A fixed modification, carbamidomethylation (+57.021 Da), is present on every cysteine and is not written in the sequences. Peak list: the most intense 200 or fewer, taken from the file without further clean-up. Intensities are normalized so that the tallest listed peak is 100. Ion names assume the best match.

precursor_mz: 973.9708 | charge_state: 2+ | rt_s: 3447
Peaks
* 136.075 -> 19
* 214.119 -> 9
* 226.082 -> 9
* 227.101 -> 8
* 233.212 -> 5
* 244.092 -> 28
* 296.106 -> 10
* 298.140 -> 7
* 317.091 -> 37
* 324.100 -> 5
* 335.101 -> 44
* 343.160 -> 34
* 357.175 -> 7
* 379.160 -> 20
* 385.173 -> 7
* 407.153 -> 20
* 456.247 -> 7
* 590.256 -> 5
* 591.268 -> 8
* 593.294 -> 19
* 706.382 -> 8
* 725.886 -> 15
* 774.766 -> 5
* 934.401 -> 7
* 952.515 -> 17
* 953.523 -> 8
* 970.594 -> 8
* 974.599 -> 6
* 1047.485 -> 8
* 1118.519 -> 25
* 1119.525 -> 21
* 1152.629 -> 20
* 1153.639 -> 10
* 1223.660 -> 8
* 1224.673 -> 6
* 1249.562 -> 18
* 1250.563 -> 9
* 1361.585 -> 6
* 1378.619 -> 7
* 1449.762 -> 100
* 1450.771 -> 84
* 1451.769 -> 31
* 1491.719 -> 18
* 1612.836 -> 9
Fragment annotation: y5 at 593.294; y6 at 706.382; y8 at 952.515; y10 at 1152.629; y11 at 1223.660; y13 at 1449.762; y14 at 1612.836; b3 at 335.101; b3-H2O at 317.091; internal PE at 227.101; internal CY-CO at 296.106; internal PEA at 298.140; internal CY at 324.100; internal PEAS at 385.173; Imm-Y at 136.075; y8 isotope at 953.523; y10 isotope at 1153.639; y11 isotope at 1224.673; y13 isotope at 1450.771; y13 2nd isotope at 1451.769
Shortlist:
1) SSCYPEASLFVLSEMVK: fairly high
Monoisotopic mass: 1945.9165 Da
Precursor mass error: +5.4 ppm
Intensity explained: 60%
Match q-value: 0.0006
Protein's organism: Nezara viridula
Measured neutral mass: 1945.927 Da
Order not shown by the fragments: S1-C3, P5-E6, S8-L9, F10-V11, S13-K17

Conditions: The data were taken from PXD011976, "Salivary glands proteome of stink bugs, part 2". The sample derives from Nezara viridula. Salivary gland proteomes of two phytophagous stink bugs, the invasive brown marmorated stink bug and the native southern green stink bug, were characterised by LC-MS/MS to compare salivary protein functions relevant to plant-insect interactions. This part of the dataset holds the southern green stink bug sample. Conditions of this sample: material: salivary glands; sex and stage: mature female; extract: soluble protein extract, trypsin digest. Digestion was done with trypsin. Data acquired on Q Exactive Plus.